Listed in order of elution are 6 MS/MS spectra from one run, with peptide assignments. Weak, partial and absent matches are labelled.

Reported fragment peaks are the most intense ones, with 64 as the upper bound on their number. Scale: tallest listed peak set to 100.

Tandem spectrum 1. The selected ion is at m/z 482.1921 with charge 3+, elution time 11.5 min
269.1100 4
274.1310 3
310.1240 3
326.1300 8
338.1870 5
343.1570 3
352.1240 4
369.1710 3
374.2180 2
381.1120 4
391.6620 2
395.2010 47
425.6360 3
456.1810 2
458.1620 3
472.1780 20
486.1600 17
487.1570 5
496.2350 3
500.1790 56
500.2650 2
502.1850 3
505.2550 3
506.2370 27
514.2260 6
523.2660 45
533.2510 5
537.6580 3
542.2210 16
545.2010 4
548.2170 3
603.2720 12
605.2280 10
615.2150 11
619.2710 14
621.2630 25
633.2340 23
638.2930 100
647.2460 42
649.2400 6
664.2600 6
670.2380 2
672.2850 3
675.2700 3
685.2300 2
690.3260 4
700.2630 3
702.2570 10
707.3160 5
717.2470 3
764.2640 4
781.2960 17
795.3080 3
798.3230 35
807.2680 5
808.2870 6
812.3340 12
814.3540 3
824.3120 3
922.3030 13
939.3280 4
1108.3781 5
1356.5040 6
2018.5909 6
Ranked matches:
  HMGC[+71.0371]FC[+57.0215]DQGYR [fairly confident, 90%]
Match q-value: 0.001
From protein: Mitochondrial Carrier (MC) Family (AM587_10004664, W2LUN1)
Protein positions: 158-168
Organism: Phytophthora nicotianae
Marked peaks:
269.1100 4 b2
274.1310 3 ?
310.1240 3 ?
326.1300 8 b3
338.1870 5 y2
343.1570 3 ?
352.1240 4 ?
369.1710 3 ?
374.2180 2 ?
381.1120 4 ?
391.6620 2 ?
395.2010 47 y3
425.6360 3 ?
456.1810 2 ?
458.1620 3 ?
472.1780 20 ?
486.1600 17 ?
487.1570 5 ?
496.2350 3 ?
500.1790 56 b4
500.2650 2 ?
502.1850 3 ?
505.2550 3 y4-18
506.2370 27 y4-17
514.2260 6 ?
523.2660 45 y4
533.2510 5 ?
537.6580 3 ?
542.2210 16 ?
545.2010 4 b9-18^2
548.2170 3 ?
603.2720 12 ?
605.2280 10 ?
615.2150 11 ?
619.2710 14 ?
621.2630 25 y5-17
633.2340 23 ?
638.2930 100 y5
647.2460 42 b5
649.2400 6 ?
664.2600 6 ?
670.2380 2 ?
672.2850 3 ?
675.2700 3 ?
685.2300 2 ?
690.3260 4 ?
700.2630 3 ?
702.2570 10 ?
707.3160 5 ?
717.2470 3 ?
764.2640 4 ?
781.2960 17 y6-17
795.3080 3 ?
798.3230 35 y6
807.2680 5 b6
808.2870 6 ?
812.3340 12 ?
814.3540 3 ?
824.3120 3 ?
922.3030 13 b7
939.3280 4 ?
1108.3781 5 ?
1356.5040 6 ?
2018.5909 6 ?

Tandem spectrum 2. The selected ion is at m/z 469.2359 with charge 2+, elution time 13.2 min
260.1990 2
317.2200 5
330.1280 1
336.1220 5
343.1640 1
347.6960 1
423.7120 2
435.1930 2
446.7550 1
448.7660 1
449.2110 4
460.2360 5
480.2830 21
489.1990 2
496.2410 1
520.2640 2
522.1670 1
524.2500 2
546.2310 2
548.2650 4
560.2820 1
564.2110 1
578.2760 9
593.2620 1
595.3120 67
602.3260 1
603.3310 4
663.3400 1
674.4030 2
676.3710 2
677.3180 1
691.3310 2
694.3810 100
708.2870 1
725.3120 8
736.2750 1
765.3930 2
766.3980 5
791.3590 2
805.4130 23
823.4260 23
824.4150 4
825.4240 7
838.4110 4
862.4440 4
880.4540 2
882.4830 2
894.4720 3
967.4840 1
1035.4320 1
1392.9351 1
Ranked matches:
  GGQ[+0.9840]VDYGLK [confident, 99%]
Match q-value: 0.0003
From protein: Lipase (AM587_10003767, W2GWB4)
Protein positions: 91-99
Organism: Phytophthora nicotianae
Marked peaks:
260.1990 2 y2
317.2200 5 y3
330.1280 1 ?
336.1220 5 DYG internal
343.1640 1 b4
347.6960 1 y6^2
423.7120 2 ?
435.1930 2 VDYG internal
446.7550 1 ?
448.7660 1 ?
449.2110 4 ?
460.2360 5 precursor-18^2
480.2830 21 y4
489.1990 2 ?
496.2410 1 ?
520.2640 2 ?
522.1670 1 ?
524.2500 2 ?
546.2310 2 ?
548.2650 4 ?
560.2820 1 ?
564.2110 1 ?
578.2760 9 ?
593.2620 1 ?
595.3120 67 y5
602.3260 1 ?
603.3310 4 ?
663.3400 1 ?
674.4030 2 ?
676.3710 2 y6-18
677.3180 1 ?
691.3310 2 ?
694.3810 100 y6
708.2870 1 ?
725.3120 8 ?
736.2750 1 ?
765.3930 2 ?
766.3980 5 ?
791.3590 2 b8
805.4130 23 y7-18
823.4260 23 y7
824.4150 4 ?
825.4240 7 ?
838.4110 4 ?
862.4440 4 y8-18
880.4540 2 y8
882.4830 2 ?
894.4720 3 ?
967.4840 1 ?
1035.4320 1 ?
1392.9351 1 ?

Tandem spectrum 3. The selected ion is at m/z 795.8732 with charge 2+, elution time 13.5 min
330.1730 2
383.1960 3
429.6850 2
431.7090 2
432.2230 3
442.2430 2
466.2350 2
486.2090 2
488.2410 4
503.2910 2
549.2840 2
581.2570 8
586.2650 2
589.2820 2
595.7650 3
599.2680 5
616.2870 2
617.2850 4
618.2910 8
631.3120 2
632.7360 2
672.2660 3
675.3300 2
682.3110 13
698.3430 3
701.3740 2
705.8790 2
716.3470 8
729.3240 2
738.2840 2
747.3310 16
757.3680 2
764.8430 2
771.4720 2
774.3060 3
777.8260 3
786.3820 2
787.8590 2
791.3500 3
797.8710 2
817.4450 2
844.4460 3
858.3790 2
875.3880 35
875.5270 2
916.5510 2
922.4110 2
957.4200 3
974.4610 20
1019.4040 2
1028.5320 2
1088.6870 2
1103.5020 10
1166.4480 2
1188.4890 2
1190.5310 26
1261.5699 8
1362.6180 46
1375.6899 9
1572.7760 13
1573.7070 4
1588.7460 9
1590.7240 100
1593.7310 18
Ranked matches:
  EVTASEVQEDAQQ[+0.9840]R [tentative, 50%]
  EVTASEVQEDAQ[+0.9840]QR [tentative, 45%]
The peaks do not settle the modification site.
Marked peaks, taking the likeliest candidate:
330.1730 2 b3
383.1960 3 b4-18
429.6850 2 y7-17^2
431.7090 2 ?
432.2230 3 y3
442.2430 2 ?
466.2350 2 ?
486.2090 2 ?
488.2410 4 b5
503.2910 2 ?
549.2840 2 ?
581.2570 8 ?
586.2650 2 ?
589.2820 2 a6
595.7650 3 y10^2
599.2680 5 b6-18
616.2870 2 ?
617.2850 4 b6
618.2910 8 y5
631.3120 2 ?
632.7360 2 ?
672.2660 3 ?
675.3300 2 ?
682.3110 13 ?
698.3430 3 b7-18
701.3740 2 ?
705.8790 2 ?
716.3470 8 b7
729.3240 2 y6-18
738.2840 2 ?
747.3310 16 y6
757.3680 2 ?
764.8430 2 ?
771.4720 2 ?
774.3060 3 ?
777.8260 3 ?
786.3820 2 ?
787.8590 2 ?
791.3500 3 ?
797.8710 2 ?
817.4450 2 ?
844.4460 3 ?
858.3790 2 ?
875.3880 35 y7
875.5270 2 ?
916.5510 2 ?
922.4110 2 ?
957.4200 3 y8-17
974.4610 20 y8
1019.4040 2 ?
1028.5320 2 ?
1088.6870 2 ?
1103.5020 10 y9
1166.4480 2 ?
1188.4890 2 ?
1190.5310 26 y10
1261.5699 8 y11
1362.6180 46 y12
1375.6899 9 ?
1572.7760 13 ?
1573.7070 4 ?
1588.7460 9 ?
1590.7240 100 precursor
1593.7310 18 ?

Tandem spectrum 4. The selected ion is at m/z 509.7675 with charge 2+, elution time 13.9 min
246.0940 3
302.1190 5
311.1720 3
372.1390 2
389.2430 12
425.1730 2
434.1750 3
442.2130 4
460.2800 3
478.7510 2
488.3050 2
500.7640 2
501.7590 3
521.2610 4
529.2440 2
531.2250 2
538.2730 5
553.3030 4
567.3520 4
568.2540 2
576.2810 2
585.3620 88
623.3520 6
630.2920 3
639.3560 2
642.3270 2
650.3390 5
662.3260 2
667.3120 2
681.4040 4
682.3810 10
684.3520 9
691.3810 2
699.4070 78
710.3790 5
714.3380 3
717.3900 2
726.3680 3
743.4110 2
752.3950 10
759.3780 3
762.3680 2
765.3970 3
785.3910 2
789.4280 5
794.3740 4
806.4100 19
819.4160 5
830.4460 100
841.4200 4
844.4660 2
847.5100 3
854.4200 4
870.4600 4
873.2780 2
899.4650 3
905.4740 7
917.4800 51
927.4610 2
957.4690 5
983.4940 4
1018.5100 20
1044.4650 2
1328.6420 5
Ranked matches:
  TSMNPVLQ[+0.9840]K [confident, 98%]
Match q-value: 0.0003
From protein: H(+)-transporting two-sector ATPase (AM587_10013361, W2I7V0)
Protein positions: 574-582
Organism: Phytophthora nicotianae
Marked peaks:
246.0940 3 MN internal
302.1190 5 b3-18
311.1720 3 NPV internal
372.1390 2 ?
389.2430 12 y3
425.1730 2 ?
434.1750 3 b4
442.2130 4 MNPV internal
460.2800 3 ?
478.7510 2 ?
488.3050 2 y4
500.7640 2 precursor-18^2
501.7590 3 ?
521.2610 4 ?
529.2440 2 ?
531.2250 2 b5
538.2730 5 ?
553.3030 4 ?
567.3520 4 ?
568.2540 2 ?
576.2810 2 ?
585.3620 88 y5
623.3520 6 ?
630.2920 3 b6
639.3560 2 ?
642.3270 2 ?
650.3390 5 ?
662.3260 2 ?
667.3120 2 ?
681.4040 4 ?
682.3810 10 y6-17
684.3520 9 ?
691.3810 2 ?
699.4070 78 y6
710.3790 5 ?
714.3380 3 ?
717.3900 2 ?
726.3680 3 ?
743.4110 2 ?
752.3950 10 ?
759.3780 3 ?
762.3680 2 ?
765.3970 3 ?
785.3910 2 ?
789.4280 5 ?
794.3740 4 ?
806.4100 19 ?
819.4160 5 ?
830.4460 100 y7
841.4200 4 ?
844.4660 2 ?
847.5100 3 ?
854.4200 4 ?
870.4600 4 ?
873.2780 2 ?
899.4650 3 y8-18
905.4740 7 ?
917.4800 51 y8
927.4610 2 ?
957.4690 5 ?
983.4940 4 ?
1018.5100 20 ?
1044.4650 2 ?
1328.6420 5 ?

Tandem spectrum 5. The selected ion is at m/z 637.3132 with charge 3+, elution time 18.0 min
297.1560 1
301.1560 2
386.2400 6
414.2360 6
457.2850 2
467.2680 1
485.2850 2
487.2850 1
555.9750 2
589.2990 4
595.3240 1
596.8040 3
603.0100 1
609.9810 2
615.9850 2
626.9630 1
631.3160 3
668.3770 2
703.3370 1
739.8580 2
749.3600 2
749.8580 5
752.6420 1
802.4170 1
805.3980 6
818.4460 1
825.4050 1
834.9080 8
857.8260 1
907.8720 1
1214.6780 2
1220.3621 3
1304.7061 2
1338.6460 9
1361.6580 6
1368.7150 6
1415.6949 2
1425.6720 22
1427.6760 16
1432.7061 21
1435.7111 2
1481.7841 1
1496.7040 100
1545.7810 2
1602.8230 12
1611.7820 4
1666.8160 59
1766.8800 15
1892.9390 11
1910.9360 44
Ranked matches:
  SGVGIASMGVM[+31.9898]RPELAM[+15.9949]R [doubtful, 20%]
  SGVGIASM[+15.9949]GVM[+31.9898]RPELAMR [doubtful, 10%]
  SGVGIASM[+31.9898]GVMRPELAM[+15.9949]R [doubtful, 5%]
The peaks do not settle the modification site.
Marked peaks, taking the likeliest candidate:
297.1560 1 ?
301.1560 2 b4
386.2400 6 a5
414.2360 6 b5
457.2850 2 ?
467.2680 1 b6-18
485.2850 2 ?
487.2850 1 ?
555.9750 2 ?
589.2990 4 y16^3
595.3240 1 ?
596.8040 3 ?
603.0100 1 ?
609.9810 2 ?
615.9850 2 precursor-64^3
626.9630 1 ?
631.3160 3 precursor-18^3
668.3770 2 y6-64
703.3370 1 b8
739.8580 2 y13-18^2
749.3600 2 ?
749.8580 5 ?
752.6420 1 ?
802.4170 1 ?
805.3980 6 y14^2
818.4460 1 ?
825.4050 1 y15-17^2
834.9080 8 ?
857.8260 1 ?
907.8720 1 ?
1214.6780 2 ?
1220.3621 3 ?
1304.7061 2 ?
1338.6460 9 y11
1361.6580 6 ?
1368.7150 6 ?
1415.6949 2 ?
1425.6720 22 y12
1427.6760 16 ?
1432.7061 21 y13-64
1435.7111 2 ?
1481.7841 1 ?
1496.7040 100 y13
1545.7810 2 ?
1602.8230 12 y15-64
1611.7820 4 ?
1666.8160 59 y15
1766.8800 15 ?
1892.9390 11 ?
1910.9360 44 ?

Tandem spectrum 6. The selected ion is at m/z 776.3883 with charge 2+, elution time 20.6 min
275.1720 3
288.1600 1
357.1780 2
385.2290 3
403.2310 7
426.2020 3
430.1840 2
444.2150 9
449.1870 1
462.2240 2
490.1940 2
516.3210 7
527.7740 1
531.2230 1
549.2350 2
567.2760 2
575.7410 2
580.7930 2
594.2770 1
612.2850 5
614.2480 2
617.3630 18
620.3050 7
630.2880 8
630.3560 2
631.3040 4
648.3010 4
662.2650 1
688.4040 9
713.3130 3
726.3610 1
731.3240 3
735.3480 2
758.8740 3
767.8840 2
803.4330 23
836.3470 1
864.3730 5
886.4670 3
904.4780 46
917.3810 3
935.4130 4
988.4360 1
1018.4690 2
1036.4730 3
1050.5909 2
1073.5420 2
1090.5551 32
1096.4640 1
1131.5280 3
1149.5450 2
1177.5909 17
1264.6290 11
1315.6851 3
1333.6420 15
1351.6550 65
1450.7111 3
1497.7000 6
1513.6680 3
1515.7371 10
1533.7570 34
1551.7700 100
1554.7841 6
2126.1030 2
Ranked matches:
  TVSSSWTDATLQQK [confident, 99%]
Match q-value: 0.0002
Marked peaks:
275.1720 3 y2
288.1600 1 b3
357.1780 2 b4-18
385.2290 3 ?
403.2310 7 y3
426.2020 3 ?
430.1840 2 ?
444.2150 9 b5-18
449.1870 1 ?
462.2240 2 b5
490.1940 2 SWTD internal
516.3210 7 y4
527.7740 1 ?
531.2230 1 ?
549.2350 2 ?
567.2760 2 ?
575.7410 2 ?
580.7930 2 y10-17^2
594.2770 1 ?
612.2850 5 ?
614.2480 2 ?
617.3630 18 y5
620.3050 7 a6
630.2880 8 b6-18
630.3560 2 ?
631.3040 4 ?
648.3010 4 b6
662.2650 1 ?
688.4040 9 y6
713.3130 3 ?
726.3610 1 ?
731.3240 3 ?
735.3480 2 ?
758.8740 3 ?
767.8840 2 precursor-17^2
803.4330 23 y7
836.3470 1 ?
864.3730 5 b8
886.4670 3 y8-18
904.4780 46 y8
917.3810 3 ?
935.4130 4 b9
988.4360 1 ?
1018.4690 2 ?
1036.4730 3 b10
1050.5909 2 ?
1073.5420 2 y9-17
1090.5551 32 y9
1096.4640 1 ?
1131.5280 3 b11-18
1149.5450 2 b11
1177.5909 17 y10
1264.6290 11 y11
1315.6851 3 ?
1333.6420 15 y12-18
1351.6550 65 y12
1450.7111 3 y13
1497.7000 6 ?
1513.6680 3 ?
1515.7371 10 ?
1533.7570 34 ?
1551.7700 100 precursor
1554.7841 6 ?
2126.1030 2 ?

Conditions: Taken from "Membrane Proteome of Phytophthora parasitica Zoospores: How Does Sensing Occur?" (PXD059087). In terms of species, the sample is from Phytophthora nicotianae. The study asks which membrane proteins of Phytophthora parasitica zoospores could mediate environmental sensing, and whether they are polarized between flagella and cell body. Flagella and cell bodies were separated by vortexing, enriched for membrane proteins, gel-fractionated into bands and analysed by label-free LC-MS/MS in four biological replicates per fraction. The sample: material: zoospore flagella membrane fraction; time: zoospore stage; medium: V8 liquid medium, then 2% water agar for 7 days, zoospores released in water; extract: membrane-enriched (Mem-PER), SDS-PAGE gel band in-gel tryptic digest. Proteins were proteolysed with trypsin. Spectra were acquired on timsTOF Pro.